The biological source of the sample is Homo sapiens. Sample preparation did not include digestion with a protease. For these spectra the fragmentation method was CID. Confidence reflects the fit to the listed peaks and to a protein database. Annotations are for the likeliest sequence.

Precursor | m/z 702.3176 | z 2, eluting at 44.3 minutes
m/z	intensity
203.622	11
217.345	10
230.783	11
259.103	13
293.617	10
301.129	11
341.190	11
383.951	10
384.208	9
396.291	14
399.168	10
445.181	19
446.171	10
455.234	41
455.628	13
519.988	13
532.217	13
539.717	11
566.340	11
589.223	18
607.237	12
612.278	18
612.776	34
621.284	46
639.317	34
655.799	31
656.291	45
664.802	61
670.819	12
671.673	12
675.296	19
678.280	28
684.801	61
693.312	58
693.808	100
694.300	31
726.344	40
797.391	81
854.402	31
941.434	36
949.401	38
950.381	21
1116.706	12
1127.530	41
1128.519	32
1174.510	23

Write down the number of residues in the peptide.
Length: 14 residues.

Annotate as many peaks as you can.
693.808 is prec-NH3++ | 797.391 is b8+ | 664.802 is b13++ | 693.312 is prec-H2O++ | 621.284 is b12++ | 656.291 is b13-NH3++ | 455.234 is b4+ | 1127.530 is b11+ | 726.344 is b7+ | 949.401 is y10+ | 941.434 is b10+ | 612.776 is b12-NH3++ | 639.317 is b6+ | 655.799 is b13-H2O++ | 854.402 is b9+ | 678.280 is y7+ | 445.181 is y4-H2O+ | 589.223 is y6-H2O+ | 612.278 is b12-H2O++ | 532.217 is y5-H2O+ | 259.103 is y3-H2O+ | 607.237 is y6+ | 301.129 is int(WN) | 341.190 is b3+ | 446.171 is y4-NH3+

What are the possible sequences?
{"SPRNPSSAGSWNSG": "almost certain, 99%"}